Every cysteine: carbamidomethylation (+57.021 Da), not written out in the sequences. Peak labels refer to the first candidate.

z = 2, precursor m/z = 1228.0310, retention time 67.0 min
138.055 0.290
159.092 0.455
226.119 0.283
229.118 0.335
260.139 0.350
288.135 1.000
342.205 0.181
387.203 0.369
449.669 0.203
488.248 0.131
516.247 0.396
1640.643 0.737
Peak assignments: 1640.643 is y13, 288.135 is b2, 387.203 is b3, 516.247 is b4, 260.139 is a2, 488.248 is a4, 229.118 is int. VE, 342.205 is int. VEL, 159.092 is imm W
Candidate sequences:
  TWVELWPEADECQDEQYEK: 0.60
Precursor neutral mass: 2454.047 Da

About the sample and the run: Species of origin: Equus caballus. Experimental condition: material: synovial fluid; extract: ProteoMiner depleted. Enzyme: trypsin. Acquired on Q Exactive.